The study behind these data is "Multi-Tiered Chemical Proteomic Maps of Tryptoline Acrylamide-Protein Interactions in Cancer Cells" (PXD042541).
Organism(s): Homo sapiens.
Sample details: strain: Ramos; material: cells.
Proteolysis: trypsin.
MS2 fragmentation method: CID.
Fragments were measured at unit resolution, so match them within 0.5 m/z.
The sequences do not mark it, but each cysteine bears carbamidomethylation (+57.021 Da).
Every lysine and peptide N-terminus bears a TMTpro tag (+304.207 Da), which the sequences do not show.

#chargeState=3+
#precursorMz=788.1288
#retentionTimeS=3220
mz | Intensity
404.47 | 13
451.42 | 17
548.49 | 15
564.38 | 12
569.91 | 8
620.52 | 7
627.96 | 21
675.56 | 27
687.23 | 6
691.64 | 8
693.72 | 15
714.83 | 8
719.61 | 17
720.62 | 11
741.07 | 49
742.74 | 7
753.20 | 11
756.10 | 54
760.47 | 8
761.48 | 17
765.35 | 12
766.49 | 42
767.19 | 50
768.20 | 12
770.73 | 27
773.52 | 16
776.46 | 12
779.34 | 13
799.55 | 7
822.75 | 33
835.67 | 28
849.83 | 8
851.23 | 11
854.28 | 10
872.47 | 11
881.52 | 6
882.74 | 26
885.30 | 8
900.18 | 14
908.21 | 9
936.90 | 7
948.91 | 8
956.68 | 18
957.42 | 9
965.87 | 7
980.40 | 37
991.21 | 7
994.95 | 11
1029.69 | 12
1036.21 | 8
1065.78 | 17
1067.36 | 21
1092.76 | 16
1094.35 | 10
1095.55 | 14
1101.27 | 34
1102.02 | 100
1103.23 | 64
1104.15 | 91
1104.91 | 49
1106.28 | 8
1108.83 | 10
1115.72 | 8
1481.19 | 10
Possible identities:
1) VSEVYPEKEELK (confident)
Modified residues: only the fixed ones
Molecular formula: C89[13C]21H179N17[15N]6O32
Intensity explained: 28%
Bonds covered: 9 of 11
From protein: Solute carrier family 2, facilitated glucose transporter member 5 (SLC2A5, P22732)
Protein positions: 481-492
Observed mass: 2361.365 Da
Stretches of unproven order: P6-E7, K8-E9
Ions assigned: 404.47 b1 | 451.42 y1 | 564.38 y2 | 620.52 b3 | 675.56 y3-H2O | 691.64 a4 | 693.72 y3 | 719.61 b4 | 741.07 y7 2+ | 822.75 y4 or y8 2+ | 835.67 b9 2+ | 872.47 y9 2+ | 882.74 b5 | 900.18 b10 2+ | 936.90 y10 2+ | 956.68 b11 2+ | 980.40 y11 2+ | 1108.83 b7 | 1481.19 y7